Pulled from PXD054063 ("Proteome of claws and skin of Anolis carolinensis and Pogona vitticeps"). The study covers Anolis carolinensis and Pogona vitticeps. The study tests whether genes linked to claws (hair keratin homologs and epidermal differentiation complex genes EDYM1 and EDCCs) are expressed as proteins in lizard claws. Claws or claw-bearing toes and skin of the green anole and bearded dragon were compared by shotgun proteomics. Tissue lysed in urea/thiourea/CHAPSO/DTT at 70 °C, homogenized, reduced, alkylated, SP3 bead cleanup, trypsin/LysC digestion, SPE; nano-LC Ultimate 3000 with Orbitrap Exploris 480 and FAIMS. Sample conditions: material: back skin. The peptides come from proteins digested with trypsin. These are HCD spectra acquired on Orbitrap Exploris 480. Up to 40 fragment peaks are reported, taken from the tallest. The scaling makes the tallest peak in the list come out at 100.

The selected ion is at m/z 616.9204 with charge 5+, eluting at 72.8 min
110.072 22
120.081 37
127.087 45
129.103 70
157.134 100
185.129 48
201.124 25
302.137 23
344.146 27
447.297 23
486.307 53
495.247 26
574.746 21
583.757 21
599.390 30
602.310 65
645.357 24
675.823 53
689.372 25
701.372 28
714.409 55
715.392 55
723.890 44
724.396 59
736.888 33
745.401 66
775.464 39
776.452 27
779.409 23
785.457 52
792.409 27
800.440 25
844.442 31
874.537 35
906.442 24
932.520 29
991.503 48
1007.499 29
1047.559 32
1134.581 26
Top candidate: ALQEAHQQTLDDLQAEEDK[Carbamyl]VNTLTKAK
ID confidence: low, 40%
Other candidates: n/a
Precursor neutral mass: 3079.566 Da
Matched peaks:
110.072  immonium H
129.103  y1-18
157.134  a2
185.129  b2
201.124  y2-17
344.146  internal LDD
447.297  y4
495.247  b5-18
645.357  y11^2
675.823  b12^2
701.372  y12-17^2
736.888  y13-17^2
745.401  y13^2
775.464  y7
874.537  y8
906.442  b8
1007.499  b9